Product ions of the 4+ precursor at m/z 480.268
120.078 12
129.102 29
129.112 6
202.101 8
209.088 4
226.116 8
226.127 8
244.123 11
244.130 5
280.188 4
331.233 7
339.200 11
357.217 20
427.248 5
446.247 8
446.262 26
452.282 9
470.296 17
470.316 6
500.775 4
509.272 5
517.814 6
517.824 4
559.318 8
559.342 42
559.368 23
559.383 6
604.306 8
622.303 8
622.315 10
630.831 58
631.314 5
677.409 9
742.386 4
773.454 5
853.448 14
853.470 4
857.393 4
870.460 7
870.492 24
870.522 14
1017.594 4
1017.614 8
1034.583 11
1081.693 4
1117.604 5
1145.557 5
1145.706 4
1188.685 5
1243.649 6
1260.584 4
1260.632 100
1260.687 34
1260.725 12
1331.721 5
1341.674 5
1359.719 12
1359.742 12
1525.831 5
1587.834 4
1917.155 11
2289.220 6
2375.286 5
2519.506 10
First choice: KSRRNLDFQDVLDKLA
Confidence: good
PTMs: none
Calculated monoisotopic mass: 1917.0432 Da
Share of listed intensity explained: 52%
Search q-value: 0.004
Source protein: RNA-splicing ligase RtcB homolog (RTCB, Q9Y3I0)
Peaks accounted for:
120.078 12 Imm-F
129.102 29 none
129.112 6 Imm-R
202.101 8 none
209.088 4 none
226.116 8 none
226.127 8 none
244.123 11 none
244.130 5 int(DK)
280.188 4 none
331.233 7 y3
339.200 11 none
357.217 20 int(LDK)
427.248 5 b7-NH3++
446.247 8 none
446.262 26 y4
452.282 9 none
470.296 17 int(LDKL)
470.316 6 none
500.775 4 b8-NH3++
509.272 5 b8++
517.814 6 none
517.824 4 none
559.318 8 none
559.342 42 y5
559.368 23 none
559.383 6 none
604.306 8 none
622.303 8 none
622.315 10 b10-NH3++
630.831 58 b10++
631.314 5 none
677.409 9 none
742.386 4 none
773.454 5 y7
853.448 14 none
853.470 4 b7-NH3
857.393 4 none
870.460 7 none
870.492 24 b7
870.522 14 none
1017.594 4 b8
1017.614 8 none
1034.583 11 none
1081.693 4 none
1117.604 5 none
1145.557 5 y10-H2O
1145.706 4 none
1188.685 5 none
1243.649 6 b10-NH3
1260.584 4 none
1260.632 100 b10
1260.687 34 none
1260.725 12 none
1331.721 5 a11
1341.674 5 b11-H2O
1359.719 12 b11
1359.742 12 none
1525.831 5 none
1587.834 4 b13
1917.155 11 none
2289.220 6 none
2375.286 5 none
2519.506 10 none

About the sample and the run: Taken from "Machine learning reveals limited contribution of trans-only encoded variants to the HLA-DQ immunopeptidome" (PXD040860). Sample origin: Homo sapiens. Conditions of this sample: run type: fraction series; strain: IHW09004; material: HLA-homozygous B lymphoblastoid cells; medium: RPMI with 15% fetal bovine serum and sodium pyruvate; extract: HLA-DQ-bound peptides (SPVL3 antibody affinity eluate); fraction: RP-HPLC fraction 24. There was no protease digestion in this experiment. Measured on TripleTOF 5600.